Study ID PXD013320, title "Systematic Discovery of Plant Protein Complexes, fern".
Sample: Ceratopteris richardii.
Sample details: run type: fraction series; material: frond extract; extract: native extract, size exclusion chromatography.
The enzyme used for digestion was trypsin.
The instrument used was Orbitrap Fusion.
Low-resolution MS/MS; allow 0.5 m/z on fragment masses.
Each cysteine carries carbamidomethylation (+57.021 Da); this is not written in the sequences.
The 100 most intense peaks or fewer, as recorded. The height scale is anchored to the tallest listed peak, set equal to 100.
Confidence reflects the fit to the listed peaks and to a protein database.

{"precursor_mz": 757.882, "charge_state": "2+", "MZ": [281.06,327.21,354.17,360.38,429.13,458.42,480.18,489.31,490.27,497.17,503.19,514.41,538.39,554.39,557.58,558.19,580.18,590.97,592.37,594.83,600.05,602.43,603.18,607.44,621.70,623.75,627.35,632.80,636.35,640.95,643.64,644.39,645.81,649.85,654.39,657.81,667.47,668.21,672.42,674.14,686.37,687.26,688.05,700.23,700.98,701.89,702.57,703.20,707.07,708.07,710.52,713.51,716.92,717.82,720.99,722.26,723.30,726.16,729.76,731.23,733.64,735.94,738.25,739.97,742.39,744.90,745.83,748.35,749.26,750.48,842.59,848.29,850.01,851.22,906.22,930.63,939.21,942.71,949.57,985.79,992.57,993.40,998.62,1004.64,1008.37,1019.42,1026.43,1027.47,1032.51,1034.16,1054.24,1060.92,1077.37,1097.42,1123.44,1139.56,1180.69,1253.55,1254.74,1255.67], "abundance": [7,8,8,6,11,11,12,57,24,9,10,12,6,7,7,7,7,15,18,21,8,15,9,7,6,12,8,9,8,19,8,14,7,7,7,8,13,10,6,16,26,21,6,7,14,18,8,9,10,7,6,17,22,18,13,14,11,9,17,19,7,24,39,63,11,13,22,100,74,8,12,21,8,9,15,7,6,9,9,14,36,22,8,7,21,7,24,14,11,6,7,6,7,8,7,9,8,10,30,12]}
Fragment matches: y5 489.31; y6 602.43; y8 848.29; y10 992.57; y11 1139.56; y12 1254.74; b5 580.18; b9 1026.43; b10 1123.44; b9-H2O 1008.37; y5 M+1 490.27; y10 M+1 993.40; b9 M+1 1027.47; y12 M+1 1255.67
Call: IM(ox)DFGSVFLPSASK
Assignment confidence: very high
Other contenders: none close
Elemental formula: C69H107N15O21S
Explained intensity: 21%
Cleavages seen: 8 of 13
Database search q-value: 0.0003
Source protein: Ribonuclease (KP509_26G032900, A0A8T2RM75)
Position in protein: 476-489
Order not shown by the fragments: I1-M2, V7-F8, S11-K14